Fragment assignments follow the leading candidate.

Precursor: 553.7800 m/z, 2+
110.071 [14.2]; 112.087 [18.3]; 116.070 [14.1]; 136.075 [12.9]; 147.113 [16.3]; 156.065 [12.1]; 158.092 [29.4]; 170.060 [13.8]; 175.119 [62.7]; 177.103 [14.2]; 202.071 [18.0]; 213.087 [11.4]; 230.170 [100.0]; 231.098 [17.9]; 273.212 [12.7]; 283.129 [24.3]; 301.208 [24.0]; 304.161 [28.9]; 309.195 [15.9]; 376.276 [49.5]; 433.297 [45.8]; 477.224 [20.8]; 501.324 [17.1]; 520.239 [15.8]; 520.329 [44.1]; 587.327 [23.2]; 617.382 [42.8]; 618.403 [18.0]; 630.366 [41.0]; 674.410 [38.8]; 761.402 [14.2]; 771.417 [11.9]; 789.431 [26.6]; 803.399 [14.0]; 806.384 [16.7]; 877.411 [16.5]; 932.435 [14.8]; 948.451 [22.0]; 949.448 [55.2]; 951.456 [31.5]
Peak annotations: y1 +R (175.119), y2 +E (304.161), y4 +SE (520.239), b3 +[+229.1629]-LED (587.327), b5 +SE (803.399), b6 +E (932.435), y1-NH3 (158.092), Imm-R-NH3 (112.087), cleaved tag (230.170)
Candidate sequences:
- [+229.1629]-LEDSEER, probability 90%
Modified residues: a TMT 6/10/11-plex tag on the N-terminus
Chemical formula: C42[13C]4H76N11[15N]O19
Order not fixed by the main ion series: L1-D3, S4-E5

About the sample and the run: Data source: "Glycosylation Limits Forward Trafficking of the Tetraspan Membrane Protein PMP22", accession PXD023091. The sample is from Homo sapiens. Recorded for this sample: strain: HEK293; material: cell lysate; treatment: anti-myc co-immunoprecipitation (PMP22 bait); extract: anti-myc immunoprecipitate; method: TMT 6-plex, MudPIT LC-MS/MS. The peptides come from proteins digested with trypsin. Which fragmentation method? HCD.